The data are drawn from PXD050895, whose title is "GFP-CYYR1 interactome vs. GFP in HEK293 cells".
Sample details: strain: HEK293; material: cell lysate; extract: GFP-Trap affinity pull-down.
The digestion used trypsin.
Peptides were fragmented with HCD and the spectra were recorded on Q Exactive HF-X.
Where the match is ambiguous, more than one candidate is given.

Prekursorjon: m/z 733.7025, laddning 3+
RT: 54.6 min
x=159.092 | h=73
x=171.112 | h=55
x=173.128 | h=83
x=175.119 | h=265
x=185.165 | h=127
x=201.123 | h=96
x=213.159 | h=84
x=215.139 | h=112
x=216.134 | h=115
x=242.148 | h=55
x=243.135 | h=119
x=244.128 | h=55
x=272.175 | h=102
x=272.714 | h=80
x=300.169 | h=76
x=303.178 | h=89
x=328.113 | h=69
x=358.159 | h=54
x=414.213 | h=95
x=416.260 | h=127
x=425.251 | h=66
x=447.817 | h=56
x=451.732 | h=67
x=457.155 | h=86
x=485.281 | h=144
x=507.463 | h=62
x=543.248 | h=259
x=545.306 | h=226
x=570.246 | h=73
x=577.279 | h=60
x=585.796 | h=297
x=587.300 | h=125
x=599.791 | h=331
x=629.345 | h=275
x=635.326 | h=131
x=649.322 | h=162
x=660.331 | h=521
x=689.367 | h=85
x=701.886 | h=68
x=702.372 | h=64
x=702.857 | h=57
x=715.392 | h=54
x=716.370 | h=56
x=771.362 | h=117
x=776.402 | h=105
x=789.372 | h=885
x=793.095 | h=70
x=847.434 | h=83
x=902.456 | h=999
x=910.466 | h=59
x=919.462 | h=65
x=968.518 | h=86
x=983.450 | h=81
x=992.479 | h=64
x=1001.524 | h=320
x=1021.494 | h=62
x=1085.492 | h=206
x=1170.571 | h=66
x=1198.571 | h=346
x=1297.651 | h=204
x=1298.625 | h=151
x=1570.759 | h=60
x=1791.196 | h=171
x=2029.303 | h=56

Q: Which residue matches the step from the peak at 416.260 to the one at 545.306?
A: Observed 129.046, residue mass 129.043, matched to glutamate (E).

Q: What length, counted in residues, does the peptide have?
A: 18 residues.

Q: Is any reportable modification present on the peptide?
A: No, none.

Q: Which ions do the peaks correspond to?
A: y7+ = 902.46; y6+ = 789.37; y5+ = 660.33; b10+ = 1198.57; b10++ = 599.79; y8+ = 1001.52; b5+ = 629.35; y1+ = 175.12; b9++ = 543.25; y4+ = 545.31; b9+ = 1085.49; b11+ = 1297.65; b11++ = 649.32; LV-CO internal = 185.17; y3+ = 416.26; EL internal = 243.14; y6-H2O+ = 771.36; b2+ = 216.13; EL-CO internal = 215.14; YIH internal = 414.21; y2+ = 303.18; PDDE internal = 457.16; LV internal = 213.16; PDD internal = 328.11; y7++ = 451.73; a10+ = 1170.57; y16++ = 992.48; y13+ = 1570.76; LQ internal = 242.15; DEL internal = 358.16

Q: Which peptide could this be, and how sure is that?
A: SKYIHPDDELVLEDELQR (confident, 99%)